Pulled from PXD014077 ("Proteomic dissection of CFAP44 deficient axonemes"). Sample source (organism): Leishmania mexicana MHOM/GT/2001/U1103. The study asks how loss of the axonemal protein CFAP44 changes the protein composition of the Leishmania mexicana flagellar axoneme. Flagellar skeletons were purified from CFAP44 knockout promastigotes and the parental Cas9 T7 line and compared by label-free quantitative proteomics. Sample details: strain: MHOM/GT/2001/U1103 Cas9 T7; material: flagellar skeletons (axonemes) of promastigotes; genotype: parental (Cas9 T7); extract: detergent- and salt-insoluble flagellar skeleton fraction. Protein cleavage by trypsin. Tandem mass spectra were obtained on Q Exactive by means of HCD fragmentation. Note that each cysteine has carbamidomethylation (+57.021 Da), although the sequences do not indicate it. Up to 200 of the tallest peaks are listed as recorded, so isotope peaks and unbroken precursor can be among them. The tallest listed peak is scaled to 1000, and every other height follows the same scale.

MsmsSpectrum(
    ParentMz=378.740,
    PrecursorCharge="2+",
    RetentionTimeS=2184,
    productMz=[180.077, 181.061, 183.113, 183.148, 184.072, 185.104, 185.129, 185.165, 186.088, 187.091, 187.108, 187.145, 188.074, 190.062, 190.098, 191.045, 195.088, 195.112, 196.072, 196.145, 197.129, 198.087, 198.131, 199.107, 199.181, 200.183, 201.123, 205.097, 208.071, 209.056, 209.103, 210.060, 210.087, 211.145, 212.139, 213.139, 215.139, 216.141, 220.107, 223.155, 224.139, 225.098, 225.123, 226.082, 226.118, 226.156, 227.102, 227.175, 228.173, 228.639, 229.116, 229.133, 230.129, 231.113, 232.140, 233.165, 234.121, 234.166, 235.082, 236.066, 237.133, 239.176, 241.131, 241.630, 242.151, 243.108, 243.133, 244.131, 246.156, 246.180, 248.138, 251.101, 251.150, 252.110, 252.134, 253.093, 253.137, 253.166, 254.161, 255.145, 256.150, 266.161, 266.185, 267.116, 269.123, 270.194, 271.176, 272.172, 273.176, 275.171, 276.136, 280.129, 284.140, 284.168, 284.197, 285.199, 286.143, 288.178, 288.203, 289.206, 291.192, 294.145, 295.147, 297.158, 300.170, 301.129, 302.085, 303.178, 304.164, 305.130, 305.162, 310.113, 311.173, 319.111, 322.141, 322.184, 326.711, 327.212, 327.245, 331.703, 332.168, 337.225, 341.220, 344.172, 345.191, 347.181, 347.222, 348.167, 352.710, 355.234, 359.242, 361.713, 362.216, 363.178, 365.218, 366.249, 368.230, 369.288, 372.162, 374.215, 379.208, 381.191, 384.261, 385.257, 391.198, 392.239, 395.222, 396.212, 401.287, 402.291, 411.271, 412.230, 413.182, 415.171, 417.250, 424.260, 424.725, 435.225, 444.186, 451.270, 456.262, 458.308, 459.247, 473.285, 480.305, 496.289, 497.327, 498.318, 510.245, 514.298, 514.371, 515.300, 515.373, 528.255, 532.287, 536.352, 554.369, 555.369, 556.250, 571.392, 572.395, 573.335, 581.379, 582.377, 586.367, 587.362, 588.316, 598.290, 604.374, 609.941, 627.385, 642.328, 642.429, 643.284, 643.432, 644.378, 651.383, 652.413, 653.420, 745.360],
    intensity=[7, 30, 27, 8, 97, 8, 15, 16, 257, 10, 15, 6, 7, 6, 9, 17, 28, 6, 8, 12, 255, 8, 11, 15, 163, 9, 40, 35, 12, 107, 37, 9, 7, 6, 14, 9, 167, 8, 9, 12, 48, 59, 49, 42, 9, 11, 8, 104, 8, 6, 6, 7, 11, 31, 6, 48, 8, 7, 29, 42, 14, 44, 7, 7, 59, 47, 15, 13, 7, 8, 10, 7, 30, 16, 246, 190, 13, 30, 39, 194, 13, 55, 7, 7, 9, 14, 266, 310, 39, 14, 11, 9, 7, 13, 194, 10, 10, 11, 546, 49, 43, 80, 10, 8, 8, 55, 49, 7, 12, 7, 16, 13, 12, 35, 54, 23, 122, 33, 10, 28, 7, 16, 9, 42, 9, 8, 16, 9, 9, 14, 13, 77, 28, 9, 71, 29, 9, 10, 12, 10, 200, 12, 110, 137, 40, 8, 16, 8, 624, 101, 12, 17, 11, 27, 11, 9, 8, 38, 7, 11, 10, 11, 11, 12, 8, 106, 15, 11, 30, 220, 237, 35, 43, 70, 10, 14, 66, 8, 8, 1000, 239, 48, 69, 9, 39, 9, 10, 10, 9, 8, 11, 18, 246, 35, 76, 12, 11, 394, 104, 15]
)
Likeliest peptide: NAGLLIR
Confidence: 99%
Also possible: none
Mods: none | Molecular formula: C33H61N11O9 | Theoretical neutral mass: 755.4654 Da | Cleavages seen: 5 of 6 | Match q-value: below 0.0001 | Taxon: Leishmania mexicana | Precursor neutral mass: 755.465 Da | Residues the ladder does not order: I6-R7
Peak labels: 186.088 b2, 187.091 b2 13C, 199.181 internal LL-CO, 200.183 internal LL-CO 13C, 225.098 b3-H2O, 226.082 b3-NH3, 227.175 internal LL, 242.151 internal AGL, 243.108 b3, 270.194 y2-H2O, 271.176 y2-NH3, 284.197 internal GLL, 285.199 internal GLL 13C, 288.203 y2, 289.206 y2 13C, 355.234 internal AGLL, 384.261 y3-NH3, 401.287 y3, 402.291 y3 13C, 451.270 b5-H2O, 514.371 y4, 515.373 y4 13C, 554.369 y5-NH3, 555.369 y5-NH3 13C, 571.392 y5, 572.395 y5 13C, 642.429 y6, 643.432 y6 13C